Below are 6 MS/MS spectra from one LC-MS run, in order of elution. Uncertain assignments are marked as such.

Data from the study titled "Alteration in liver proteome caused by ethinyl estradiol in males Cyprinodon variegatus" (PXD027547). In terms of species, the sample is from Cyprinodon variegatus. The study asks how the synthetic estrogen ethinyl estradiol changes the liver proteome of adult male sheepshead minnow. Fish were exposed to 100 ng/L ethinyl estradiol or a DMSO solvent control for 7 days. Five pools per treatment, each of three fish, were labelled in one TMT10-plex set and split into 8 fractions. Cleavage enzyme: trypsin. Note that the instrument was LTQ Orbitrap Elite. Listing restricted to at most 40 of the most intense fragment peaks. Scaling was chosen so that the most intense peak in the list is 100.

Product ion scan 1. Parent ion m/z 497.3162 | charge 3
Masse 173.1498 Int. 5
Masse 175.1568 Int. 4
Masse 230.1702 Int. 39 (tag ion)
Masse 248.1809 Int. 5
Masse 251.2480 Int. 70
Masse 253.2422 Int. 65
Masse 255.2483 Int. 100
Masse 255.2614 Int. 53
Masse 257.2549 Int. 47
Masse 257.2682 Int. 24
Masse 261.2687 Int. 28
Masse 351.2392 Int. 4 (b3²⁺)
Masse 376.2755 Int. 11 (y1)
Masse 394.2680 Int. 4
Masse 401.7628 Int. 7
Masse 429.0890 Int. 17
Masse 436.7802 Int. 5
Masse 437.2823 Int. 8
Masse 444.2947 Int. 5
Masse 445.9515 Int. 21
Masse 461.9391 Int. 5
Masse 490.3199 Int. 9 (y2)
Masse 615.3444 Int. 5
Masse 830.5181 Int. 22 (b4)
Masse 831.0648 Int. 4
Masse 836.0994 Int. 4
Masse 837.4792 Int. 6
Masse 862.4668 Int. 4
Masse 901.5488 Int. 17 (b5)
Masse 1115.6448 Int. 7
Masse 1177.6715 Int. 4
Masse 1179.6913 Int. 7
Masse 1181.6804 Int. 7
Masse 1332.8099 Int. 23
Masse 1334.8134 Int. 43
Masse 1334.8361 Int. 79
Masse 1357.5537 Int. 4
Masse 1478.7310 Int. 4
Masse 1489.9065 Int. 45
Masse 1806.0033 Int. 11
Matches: {"[+229.1629]-K[+229.1629]GGEAVNK[+229.1629]": 0.80}

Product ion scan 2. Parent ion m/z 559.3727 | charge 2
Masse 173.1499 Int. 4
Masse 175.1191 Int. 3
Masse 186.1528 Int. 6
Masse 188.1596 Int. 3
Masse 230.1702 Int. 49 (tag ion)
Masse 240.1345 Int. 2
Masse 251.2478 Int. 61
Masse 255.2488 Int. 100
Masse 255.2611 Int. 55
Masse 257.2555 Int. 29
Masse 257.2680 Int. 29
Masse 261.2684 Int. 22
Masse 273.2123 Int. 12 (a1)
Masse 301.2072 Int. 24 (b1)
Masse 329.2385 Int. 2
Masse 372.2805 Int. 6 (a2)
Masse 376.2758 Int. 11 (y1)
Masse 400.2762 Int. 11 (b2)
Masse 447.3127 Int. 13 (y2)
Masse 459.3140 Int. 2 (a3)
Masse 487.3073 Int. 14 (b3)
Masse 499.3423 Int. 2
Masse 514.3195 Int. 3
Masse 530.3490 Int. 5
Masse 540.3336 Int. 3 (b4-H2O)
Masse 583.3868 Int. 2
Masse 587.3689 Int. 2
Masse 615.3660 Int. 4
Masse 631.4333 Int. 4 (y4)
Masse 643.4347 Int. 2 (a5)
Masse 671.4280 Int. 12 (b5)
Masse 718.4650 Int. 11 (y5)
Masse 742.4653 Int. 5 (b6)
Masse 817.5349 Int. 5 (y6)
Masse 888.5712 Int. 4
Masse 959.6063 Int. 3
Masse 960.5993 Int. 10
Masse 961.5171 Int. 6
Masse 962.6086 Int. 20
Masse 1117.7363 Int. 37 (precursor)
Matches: {"[+229.1629]-AVSAIAK[+229.1629]": 0.50, "[+229.1629]-AVSALAK[+229.1629]": 0.30}
Leucine and isoleucine cannot be told apart here.

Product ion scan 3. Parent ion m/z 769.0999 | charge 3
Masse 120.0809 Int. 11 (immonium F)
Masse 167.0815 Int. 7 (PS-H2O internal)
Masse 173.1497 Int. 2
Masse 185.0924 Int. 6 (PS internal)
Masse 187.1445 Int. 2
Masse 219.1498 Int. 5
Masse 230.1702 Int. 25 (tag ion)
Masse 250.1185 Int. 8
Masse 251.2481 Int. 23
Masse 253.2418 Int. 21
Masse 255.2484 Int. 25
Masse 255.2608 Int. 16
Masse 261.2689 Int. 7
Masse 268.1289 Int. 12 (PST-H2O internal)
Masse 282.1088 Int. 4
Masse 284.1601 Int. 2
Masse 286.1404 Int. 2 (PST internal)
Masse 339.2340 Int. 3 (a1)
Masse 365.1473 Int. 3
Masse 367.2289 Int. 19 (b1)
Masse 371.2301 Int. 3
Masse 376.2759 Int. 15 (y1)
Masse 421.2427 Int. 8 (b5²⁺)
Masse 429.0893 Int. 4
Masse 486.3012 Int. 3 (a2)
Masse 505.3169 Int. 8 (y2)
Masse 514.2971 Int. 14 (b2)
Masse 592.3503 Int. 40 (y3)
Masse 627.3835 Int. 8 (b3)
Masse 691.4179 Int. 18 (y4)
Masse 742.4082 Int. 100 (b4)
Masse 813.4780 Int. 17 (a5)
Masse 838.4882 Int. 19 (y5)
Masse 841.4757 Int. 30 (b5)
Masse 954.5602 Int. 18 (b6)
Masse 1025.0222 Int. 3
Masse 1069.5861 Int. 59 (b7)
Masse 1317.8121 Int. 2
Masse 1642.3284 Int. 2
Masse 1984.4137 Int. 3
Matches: {"[+229.1629]-HFLDVIDPSTLFVSEK[+229.1629]": 0.99}

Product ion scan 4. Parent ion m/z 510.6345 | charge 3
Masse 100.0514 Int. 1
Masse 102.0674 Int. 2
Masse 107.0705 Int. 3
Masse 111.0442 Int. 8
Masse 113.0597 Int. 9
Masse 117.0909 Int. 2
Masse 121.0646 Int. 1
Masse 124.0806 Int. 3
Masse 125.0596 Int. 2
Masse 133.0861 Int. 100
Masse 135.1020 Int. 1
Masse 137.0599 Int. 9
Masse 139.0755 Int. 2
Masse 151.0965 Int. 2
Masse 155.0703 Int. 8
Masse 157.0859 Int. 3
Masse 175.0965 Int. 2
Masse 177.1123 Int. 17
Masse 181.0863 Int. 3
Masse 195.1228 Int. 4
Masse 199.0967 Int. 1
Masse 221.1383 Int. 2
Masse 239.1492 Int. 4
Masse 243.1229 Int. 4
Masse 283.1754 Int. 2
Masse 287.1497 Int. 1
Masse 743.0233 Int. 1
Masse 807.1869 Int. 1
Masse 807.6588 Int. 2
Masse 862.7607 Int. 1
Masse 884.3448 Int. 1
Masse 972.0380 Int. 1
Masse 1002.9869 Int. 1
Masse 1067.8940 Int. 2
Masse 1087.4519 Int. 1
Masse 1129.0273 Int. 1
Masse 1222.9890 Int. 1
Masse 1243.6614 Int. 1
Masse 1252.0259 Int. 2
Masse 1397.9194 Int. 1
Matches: none found

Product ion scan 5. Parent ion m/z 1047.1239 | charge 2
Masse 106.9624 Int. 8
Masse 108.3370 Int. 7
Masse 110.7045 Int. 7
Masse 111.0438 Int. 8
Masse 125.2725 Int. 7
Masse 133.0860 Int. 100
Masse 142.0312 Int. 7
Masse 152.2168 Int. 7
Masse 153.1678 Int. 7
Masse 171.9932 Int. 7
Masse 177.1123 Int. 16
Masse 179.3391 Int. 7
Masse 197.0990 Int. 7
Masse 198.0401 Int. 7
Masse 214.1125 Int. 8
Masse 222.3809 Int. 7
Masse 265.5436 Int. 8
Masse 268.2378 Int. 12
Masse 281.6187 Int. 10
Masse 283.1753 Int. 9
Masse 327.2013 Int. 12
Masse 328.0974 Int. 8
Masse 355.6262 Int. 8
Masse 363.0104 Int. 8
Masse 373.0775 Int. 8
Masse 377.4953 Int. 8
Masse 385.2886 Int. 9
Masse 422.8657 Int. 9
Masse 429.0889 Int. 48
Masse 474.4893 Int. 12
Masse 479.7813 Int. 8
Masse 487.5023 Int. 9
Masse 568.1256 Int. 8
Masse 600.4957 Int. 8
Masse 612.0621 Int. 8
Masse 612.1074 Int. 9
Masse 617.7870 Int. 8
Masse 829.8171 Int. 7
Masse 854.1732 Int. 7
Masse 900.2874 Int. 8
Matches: unknown

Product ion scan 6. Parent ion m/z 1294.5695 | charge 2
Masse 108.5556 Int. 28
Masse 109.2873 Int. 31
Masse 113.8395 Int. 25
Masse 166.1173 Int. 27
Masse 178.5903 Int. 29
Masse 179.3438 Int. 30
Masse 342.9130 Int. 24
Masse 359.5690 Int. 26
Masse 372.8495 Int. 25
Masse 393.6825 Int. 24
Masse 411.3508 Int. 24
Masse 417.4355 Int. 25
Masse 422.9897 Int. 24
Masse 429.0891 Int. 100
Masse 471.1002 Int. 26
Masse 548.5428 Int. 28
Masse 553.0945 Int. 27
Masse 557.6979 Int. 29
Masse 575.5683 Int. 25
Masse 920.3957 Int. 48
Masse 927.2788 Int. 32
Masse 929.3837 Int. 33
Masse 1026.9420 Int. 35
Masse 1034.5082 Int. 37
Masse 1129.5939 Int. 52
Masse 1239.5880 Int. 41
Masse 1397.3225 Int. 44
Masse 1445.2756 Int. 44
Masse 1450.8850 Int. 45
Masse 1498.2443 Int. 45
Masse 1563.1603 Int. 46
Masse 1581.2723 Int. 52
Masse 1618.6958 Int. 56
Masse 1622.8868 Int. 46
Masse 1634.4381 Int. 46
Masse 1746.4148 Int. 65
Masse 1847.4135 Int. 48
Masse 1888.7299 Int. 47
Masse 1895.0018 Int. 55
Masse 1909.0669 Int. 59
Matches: none found